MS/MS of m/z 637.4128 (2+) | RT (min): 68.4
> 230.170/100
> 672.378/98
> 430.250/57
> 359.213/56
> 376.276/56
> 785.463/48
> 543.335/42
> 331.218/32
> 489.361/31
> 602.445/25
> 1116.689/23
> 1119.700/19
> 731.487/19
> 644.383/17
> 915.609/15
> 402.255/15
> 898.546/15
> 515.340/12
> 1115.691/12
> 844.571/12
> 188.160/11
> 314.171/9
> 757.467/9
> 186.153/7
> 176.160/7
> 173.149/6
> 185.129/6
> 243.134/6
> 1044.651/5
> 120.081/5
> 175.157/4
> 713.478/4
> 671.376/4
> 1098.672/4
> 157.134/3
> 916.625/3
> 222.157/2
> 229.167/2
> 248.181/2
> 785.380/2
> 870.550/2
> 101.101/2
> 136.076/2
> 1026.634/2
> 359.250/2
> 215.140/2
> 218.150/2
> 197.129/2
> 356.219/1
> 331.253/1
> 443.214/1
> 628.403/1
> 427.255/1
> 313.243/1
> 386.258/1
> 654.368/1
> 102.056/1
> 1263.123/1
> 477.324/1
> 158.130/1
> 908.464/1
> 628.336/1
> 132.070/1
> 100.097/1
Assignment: (tmt)-EALELLK(tmt)
Conf.: toss-up, 45%
Could also be: (tmt)-EALELIK(tmt) [toss-up, 45%]
The I/L forms fit the peaks equally well.
Observed mass: 1272.811 Da
Annotated peaks (top candidate): [(376.276, "y1"), (489.361, "y2"), (602.445, "y3"), (731.487, "y4"), (844.571, "y5"), (915.609, "y6"), (359.213, "b1"), (430.250, "b2"), (543.335, "b3"), (672.378, "b4"), (785.463, "b5"), (898.546, "b6"), (359.250, "y1-NH3"), (713.478, "y4-H2O"), (654.368, "b4-H2O"), (331.218, "a1"), (402.255, "a2"), (515.340, "a3"), (644.383, "a4"), (757.467, "a5"), (870.550, "a6"), (628.403, "p-H2O 2+"), (157.134, "int AL-CO"), (185.129, "int AL"), (215.140, "int LE-CO"), (243.134, "int LE"), (314.171, "int ALE"), (356.219, "int LEL"), (427.255, "int ALEL"), (102.056, "immonium E"), (230.170, "intact tag")]

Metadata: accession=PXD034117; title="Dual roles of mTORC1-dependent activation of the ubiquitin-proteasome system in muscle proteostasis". Sample: Mus musculus. Recorded for this sample: material: skeletal muscle. The peptides come from proteins digested with trypsin. Acquisition was done on Q Exactive HF.